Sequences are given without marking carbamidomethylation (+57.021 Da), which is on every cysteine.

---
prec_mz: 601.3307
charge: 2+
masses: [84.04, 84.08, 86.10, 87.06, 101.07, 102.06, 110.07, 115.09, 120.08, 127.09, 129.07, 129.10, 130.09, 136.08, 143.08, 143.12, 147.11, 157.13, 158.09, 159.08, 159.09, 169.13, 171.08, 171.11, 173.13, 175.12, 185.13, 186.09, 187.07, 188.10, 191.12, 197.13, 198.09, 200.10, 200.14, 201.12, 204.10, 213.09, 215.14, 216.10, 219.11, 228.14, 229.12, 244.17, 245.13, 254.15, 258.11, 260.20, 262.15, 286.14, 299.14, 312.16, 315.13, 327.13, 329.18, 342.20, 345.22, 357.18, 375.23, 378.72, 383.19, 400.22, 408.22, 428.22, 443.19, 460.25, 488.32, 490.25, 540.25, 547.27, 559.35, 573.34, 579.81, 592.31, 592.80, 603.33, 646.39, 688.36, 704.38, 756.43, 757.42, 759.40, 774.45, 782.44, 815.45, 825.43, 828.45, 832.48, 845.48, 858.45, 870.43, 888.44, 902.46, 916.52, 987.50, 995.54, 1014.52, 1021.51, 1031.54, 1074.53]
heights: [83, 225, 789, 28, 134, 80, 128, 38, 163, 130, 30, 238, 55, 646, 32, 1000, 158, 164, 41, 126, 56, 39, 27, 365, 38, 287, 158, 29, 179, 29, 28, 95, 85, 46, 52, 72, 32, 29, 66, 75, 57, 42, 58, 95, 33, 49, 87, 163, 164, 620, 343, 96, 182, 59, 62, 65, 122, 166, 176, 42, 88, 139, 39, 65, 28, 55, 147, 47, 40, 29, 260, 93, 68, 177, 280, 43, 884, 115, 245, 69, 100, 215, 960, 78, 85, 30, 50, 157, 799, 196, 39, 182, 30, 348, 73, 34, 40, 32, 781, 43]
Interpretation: GIDAAQSALLSR - 99%
Theoretical neutral mass: 1200.6463 Da
Precursor mass error: +0.5 ppm
Explained intensity: 61%
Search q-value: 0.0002
Measured neutral mass: 1200.647 Da
Marked peaks: 175.12 = y1 | 262.15 = y2 | 375.23 = y3 | 488.32 = y4 | 559.35 = y5 | 646.39 = y6 | 774.45 = y7 | 845.48 = y8 | 916.52 = y9 | 1031.54 = y10 | 171.11 = b2 | 286.14 = b3 | 357.18 = b4 | 428.22 = b5 | 158.09 = y1-NH3 | 245.13 = y2-NH3 | 756.43 = y7-H2O | 757.42 = y7-NH3 | 378.72 = y7-H2O++ | 828.45 = y8-NH3 | 1014.52 = y10-NH3 | 143.12 = a2 | 329.18 = a4 | 400.22 = a5 | 115.09 = int(AA-CO) | 143.08 = int(AA) | 157.13 = int(AL-CO) | 159.08 = int(SA) | 173.13 = int(LS-CO) | 185.13 = int(AL) | 187.07 = int(DA) | 188.10 = int(QS-CO) | 198.09 = int(QS-H2O) | 200.10 = int(AQ) | 201.12 = int(LS) | 216.10 = int(QS) | 229.12 = int(ID) | 258.11 = int(DAA) | 84.04 = imm. Q-NH3 | 86.10 = imm. L/I | 101.07 = imm. Q

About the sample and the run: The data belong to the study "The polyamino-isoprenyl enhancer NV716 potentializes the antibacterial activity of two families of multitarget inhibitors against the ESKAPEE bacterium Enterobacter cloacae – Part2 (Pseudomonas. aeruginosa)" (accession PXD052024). This sample is of Pseudomonas aeruginosa BWHPSA046 origin. The sample: strain: PAO1; material: total cell lysate; extract: streptavidin enrichment of desthiobiotin-clicked proteins. Digestion protease: trypsin. For these measurements the instrument was Q Exactive Plus. The software merged each recognised isotope cluster into one peak at charge 1.